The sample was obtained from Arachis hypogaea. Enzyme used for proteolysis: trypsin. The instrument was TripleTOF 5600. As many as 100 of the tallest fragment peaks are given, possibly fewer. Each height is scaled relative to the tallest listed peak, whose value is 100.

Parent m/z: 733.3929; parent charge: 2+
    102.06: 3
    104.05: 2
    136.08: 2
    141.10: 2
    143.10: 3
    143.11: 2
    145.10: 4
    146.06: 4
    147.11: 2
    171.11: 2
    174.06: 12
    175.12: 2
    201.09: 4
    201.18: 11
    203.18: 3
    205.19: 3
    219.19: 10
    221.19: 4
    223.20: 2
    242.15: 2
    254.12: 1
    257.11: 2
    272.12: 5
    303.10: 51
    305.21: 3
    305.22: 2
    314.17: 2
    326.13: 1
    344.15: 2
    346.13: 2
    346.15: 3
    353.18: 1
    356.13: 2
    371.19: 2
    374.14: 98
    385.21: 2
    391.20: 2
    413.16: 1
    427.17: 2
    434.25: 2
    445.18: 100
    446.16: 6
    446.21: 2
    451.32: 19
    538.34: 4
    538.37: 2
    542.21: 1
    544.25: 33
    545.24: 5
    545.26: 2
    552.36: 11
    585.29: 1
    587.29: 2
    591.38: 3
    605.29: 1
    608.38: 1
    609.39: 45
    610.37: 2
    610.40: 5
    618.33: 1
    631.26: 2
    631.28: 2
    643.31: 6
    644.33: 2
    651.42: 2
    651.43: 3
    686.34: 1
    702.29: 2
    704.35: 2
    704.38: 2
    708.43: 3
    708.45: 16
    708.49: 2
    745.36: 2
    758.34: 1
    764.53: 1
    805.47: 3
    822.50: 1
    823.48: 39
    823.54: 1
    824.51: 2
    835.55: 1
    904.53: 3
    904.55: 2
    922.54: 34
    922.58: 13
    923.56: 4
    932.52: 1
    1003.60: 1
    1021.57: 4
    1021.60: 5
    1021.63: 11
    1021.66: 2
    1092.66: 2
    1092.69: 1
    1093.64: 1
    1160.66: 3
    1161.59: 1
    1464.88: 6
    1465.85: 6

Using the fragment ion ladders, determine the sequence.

With a charge of 2+, the precursor at m/z 733.3929 amounts to 1464.771 Da as a neutral molecule.

From the C-terminus, the y series, with water plus one proton (19.018) as its origin:
y1 451.32: +432.30 = K(+304.21)
y2 552.36: +101.04 = T
y3 609.39: +57.03 = G
y4 708.45: +99.06 = V
y5 823.48: +115.03 = D
y6 922.54: +99.06 = V
y8 1092.66: +170.12 = a gap, perhaps A + V, or G + L/I
From the final y ion to the full peptide (MH+): 373.12 = a gap, not read here

Reading from the N-terminal end, the b series starts at a proton (1.007):
b1 174.06: +173.05 = M with the terminal +42.01
b2 303.10: +129.04 = E
b3 374.14: +71.04 = A
b4 445.18: +71.04 = A
b5 544.25: +99.07 = V
b6 643.31: +99.06 = V
b7 758.34: +115.03 = D

[Acetyl]-MEAAVVDVGTK[iTRAQ8plex] is the matched peptide, and its calculated mass is 1464.780 Da.

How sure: 0.99
Peak annotations: 104.05 = immonium M | 146.06 = a1+ | 171.11 = int. AV | 174.06 = b1+ | 242.15 = int. AAV | 272.12 = int. EAA | 303.10 = b2+ | 305.21 = cleaved tag | 314.17 = int. VVD | 356.13 = b3-H2O+ | 371.19 = int. EAAV | 374.14 = b3+ | 385.21 = int. AVVD | 427.17 = b4-H2O+ | 445.18 = b4+ | 451.32 = y1+ | 544.25 = b5+ | 552.36 = y2+ | 591.38 = y3-H2O+ | 609.39 = y3+ | 643.31 = b6+ | 708.45 = y4+ | 758.34 = b7+ | 805.47 = y5-H2O+ | 823.48 = y5+ | 904.53 = y6-H2O+ | 922.54 = y6+ | 1003.60 = y7-H2O+ | 1021.63 = y7+ | 1092.66 = y8+